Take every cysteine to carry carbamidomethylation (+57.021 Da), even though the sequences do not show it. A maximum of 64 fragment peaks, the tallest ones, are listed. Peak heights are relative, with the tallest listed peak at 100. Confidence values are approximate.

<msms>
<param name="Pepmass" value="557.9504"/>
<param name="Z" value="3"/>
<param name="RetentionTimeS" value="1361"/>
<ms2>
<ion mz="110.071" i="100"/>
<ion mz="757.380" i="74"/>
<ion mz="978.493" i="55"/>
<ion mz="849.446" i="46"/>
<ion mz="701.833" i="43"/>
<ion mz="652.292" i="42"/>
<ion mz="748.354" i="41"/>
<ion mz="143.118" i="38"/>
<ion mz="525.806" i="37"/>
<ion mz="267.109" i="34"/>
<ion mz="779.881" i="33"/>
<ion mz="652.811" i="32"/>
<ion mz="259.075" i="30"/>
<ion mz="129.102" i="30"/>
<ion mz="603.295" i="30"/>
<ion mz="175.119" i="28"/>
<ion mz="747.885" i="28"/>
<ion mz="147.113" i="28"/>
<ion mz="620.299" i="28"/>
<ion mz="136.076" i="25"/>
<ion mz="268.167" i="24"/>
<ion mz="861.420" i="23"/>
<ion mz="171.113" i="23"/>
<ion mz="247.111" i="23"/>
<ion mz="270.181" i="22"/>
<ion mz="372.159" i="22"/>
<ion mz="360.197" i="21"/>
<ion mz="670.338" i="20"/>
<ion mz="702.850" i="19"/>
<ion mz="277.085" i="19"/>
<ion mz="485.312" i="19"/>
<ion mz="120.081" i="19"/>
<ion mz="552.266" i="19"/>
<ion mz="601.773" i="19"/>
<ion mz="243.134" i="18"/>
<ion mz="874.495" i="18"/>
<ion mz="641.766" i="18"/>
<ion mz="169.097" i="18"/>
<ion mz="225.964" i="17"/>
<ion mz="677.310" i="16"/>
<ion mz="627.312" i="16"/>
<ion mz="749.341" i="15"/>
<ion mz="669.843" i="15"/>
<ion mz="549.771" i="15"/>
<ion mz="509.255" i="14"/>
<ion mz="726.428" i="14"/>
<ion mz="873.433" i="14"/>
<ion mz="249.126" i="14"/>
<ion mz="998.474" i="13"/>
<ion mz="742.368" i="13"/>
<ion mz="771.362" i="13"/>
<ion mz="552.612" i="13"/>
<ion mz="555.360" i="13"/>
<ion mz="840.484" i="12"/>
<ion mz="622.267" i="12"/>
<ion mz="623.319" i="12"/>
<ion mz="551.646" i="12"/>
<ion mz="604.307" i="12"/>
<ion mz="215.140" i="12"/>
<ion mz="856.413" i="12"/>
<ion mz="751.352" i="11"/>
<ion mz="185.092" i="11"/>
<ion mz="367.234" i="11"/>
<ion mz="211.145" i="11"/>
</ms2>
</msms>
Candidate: LGVVTGM(+15.99)HLAEVCNR, 0.99
Matched intensity: 35%
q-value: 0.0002
Order not fixed by the main ion series: G6-M7, E11-N14
Assignments:
- 110.07: H immonium
- 143.12: a2
- 171.11: b2
- 175.12: y1
- 270.18: b3
- 552.27: p-NH3³⁺
- 601.77: y10²⁺
- 620.30: y11-CH4SO²⁺
- 652.29: y11²⁺
- 677.31: y5
- 701.83: y12²⁺
- 742.37: y13-H2O²⁺
- 748.35: y6
- 751.35: y13²⁺
- 771.36: y14-NH3²⁺
- 779.88: y14²⁺
- 861.42: y7
- 998.47: y8

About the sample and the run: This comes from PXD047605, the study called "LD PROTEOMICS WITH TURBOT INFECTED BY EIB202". In terms of species, the sample is from Scophthalmus maximus. Sample conditions: material: liver lipid droplets; time: 48 hours post-injection; treatment: PBS injection (control). The sample was digested using trypsin. Measured on Q Exactive HF (HCD).